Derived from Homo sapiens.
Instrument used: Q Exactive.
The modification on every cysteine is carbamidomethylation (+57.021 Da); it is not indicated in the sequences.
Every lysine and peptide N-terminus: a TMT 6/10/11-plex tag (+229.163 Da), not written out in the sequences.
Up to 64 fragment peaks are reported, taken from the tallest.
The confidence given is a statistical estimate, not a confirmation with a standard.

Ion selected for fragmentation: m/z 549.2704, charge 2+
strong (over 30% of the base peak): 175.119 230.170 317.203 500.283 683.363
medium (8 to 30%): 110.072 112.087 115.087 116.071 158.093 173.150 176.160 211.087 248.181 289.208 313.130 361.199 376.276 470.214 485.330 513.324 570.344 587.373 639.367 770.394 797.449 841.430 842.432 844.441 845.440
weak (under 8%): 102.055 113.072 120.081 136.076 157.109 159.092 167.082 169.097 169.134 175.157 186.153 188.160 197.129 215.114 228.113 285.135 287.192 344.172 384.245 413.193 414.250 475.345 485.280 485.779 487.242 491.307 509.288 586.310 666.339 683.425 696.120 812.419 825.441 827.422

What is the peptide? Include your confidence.
SPVGS[Phospho]WR, firm

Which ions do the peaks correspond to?
112.087 = imm(R-17) | 157.109 = y1-18 | 158.093 = y1-17 | 159.092 = imm(W) | 169.134 = internal-PV-28 | 175.119 = y1 | 197.129 = internal-PV | 230.170 = tag ion | 289.208 = a1 | 317.203 = b1 | 344.172 = y2-17 | 361.199 = y2 | 485.330 = a3 | 487.242 = y4-98 | 500.283 = precursor-98^2 | 513.324 = b3 | 570.344 = b4 | 586.310 = y5-98 | 639.367 = b5-98 | 683.363 = y6-98 | 825.441 = b6-98

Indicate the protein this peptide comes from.
Rho GTPase-activating protein 32 (ARHGAP32, A7KAX9), residues 655 to 661.

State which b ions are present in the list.
b1, b3 and b4.

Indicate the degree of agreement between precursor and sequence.
We calculate m/z 549.2708, so the error is -0.6 ppm.

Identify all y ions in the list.
y1 and y2.